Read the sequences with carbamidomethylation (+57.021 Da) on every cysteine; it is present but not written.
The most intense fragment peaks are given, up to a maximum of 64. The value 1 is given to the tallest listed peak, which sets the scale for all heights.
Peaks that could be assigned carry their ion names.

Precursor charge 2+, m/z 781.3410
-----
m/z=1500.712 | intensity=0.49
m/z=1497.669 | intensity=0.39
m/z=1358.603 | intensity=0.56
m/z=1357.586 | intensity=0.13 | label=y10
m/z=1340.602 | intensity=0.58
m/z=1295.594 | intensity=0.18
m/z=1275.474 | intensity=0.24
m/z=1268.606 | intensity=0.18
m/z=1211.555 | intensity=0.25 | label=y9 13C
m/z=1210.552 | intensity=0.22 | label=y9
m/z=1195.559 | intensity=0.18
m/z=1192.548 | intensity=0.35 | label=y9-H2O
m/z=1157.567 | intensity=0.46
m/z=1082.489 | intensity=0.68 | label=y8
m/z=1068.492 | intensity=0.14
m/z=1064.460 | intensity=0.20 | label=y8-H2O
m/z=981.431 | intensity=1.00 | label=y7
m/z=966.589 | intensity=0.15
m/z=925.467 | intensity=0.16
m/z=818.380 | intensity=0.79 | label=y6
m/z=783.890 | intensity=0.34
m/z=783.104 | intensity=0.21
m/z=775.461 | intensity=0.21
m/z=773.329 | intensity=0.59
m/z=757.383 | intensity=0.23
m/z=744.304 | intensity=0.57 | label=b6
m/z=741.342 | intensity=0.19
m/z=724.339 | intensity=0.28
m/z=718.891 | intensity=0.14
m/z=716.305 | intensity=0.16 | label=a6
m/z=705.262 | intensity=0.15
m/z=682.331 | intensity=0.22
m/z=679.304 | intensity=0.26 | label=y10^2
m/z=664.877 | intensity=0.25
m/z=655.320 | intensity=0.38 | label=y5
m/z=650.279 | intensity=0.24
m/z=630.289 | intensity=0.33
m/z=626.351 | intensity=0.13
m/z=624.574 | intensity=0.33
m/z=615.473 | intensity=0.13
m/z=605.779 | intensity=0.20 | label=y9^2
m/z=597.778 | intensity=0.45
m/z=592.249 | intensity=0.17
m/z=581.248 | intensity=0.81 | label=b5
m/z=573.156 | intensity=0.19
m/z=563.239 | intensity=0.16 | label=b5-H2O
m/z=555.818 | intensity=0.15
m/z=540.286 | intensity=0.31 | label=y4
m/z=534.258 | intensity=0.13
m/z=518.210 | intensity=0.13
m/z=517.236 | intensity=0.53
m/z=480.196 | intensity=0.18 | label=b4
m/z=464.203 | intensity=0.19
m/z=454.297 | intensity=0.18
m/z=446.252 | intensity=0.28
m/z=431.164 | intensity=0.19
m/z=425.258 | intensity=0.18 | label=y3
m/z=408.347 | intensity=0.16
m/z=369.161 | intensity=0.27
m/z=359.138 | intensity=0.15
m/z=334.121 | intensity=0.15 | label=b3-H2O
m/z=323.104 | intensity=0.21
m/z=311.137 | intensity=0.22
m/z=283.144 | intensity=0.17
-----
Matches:
#1 GFM(ox)QTYYDDHLR, 99%
PTMs: oxidation on M3
Molecular formula: C69H96N18O22S
Calculated monoisotopic mass: 1560.6667 Da
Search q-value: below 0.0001
Precursor neutral mass: 1560.667 Da
Order not fixed by the main ion series: G1-F2, H10-R12

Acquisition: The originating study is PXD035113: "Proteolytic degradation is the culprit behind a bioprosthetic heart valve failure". The sample is from Homo sapiens. The study asks which factors drive structural valve deterioration of bioprosthetic heart valves fixed with ethylene glycol diglycidyl ether (EGDE) instead of glutaraldehyde. Proteomes of EGDE-treated bioprosthetic valves explanted because of structural valve deterioration were compared with native aortic valves excised for calcific aortic valve disease. The digesting enzyme was trypsin. The instrument was maXis.